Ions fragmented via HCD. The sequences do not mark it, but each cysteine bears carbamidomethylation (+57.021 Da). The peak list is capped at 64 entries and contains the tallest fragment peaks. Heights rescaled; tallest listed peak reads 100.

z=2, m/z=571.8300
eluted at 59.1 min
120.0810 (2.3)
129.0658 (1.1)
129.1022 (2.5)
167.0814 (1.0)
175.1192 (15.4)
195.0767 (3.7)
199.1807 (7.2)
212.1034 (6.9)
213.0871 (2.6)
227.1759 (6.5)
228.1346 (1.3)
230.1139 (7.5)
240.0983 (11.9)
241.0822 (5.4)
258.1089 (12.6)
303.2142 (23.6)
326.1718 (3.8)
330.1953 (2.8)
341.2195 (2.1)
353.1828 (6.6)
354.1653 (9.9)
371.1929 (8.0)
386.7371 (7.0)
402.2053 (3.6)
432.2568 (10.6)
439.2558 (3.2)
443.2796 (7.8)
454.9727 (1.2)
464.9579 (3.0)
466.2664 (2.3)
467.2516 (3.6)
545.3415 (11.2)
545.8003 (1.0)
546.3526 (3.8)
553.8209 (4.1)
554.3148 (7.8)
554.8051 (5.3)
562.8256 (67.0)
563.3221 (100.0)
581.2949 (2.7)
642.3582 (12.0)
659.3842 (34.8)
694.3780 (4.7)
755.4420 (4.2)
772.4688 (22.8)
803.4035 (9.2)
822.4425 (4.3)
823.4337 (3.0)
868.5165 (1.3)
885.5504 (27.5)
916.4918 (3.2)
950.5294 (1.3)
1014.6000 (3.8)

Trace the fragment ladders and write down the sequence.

From precursor m/z 571.8300 and charge 2+, the neutral mass comes to 1141.645 Da.

y ladder from the C-terminus, baseline water + proton = 19.018:
y1 175.1192: +156.1014 = R
y2 303.2142: +128.0950 = K
y3 432.2568: +129.0426 = E
y4 545.3415: +113.0847 = L/I
y5 659.3842: +114.0427 = N
y6 772.4688: +113.0846 = L/I
y7 885.5504: +113.0816 = L/I
y8 1014.6000: +129.0496 = E
Whole peptide (MH+) minus the last y ion: 128.05 = Q

b fragments, read from the N-terminus, starting with one proton (1.007):
b2 258.1089: +257.1016 = possibly A + W, or C(+57.02) + P, or E + Q (order not shown)
b3 371.1929: +113.0840 = L/I

The matched peptide reads QELLNLEKR and has a calculated mass of 1141.646 Da. Caveat: nothing in these steps tells L from I.

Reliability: confident
Peak annotations: [(175.1192, "y1"), (199.1807, "internal LL-CO"), (227.1759, "internal LL"), (228.1346, "internal LN"), (230.1139, "a2"), (240.0983, "b2-H2O"), (241.0822, "b2-NH3"), (258.1089, "b2"), (303.2142, "y2"), (330.1953, "y5++"), (341.2195, "internal LLN"), (353.1828, "b3-H2O"), (354.1653, "b3-NH3"), (371.1929, "b3"), (386.7371, "y6++"), (432.2568, "y3"), (443.2796, "y7++"), (466.2664, "b4-H2O"), (467.2516, "b4-NH3"), (545.3415, "y4"), (562.8256, "precursor-H2O++"), (563.3221, "precursor-NH3++"), (581.2949, "b5-NH3"), (642.3582, "y5-NH3"), (659.3842, "y5"), (694.3780, "b6-NH3"), (755.4420, "y6-NH3"), (772.4688, "y6"), (822.4425, "b7-H2O"), (885.5504, "y7"), (950.5294, "b8-H2O"), (1014.6000, "y8")]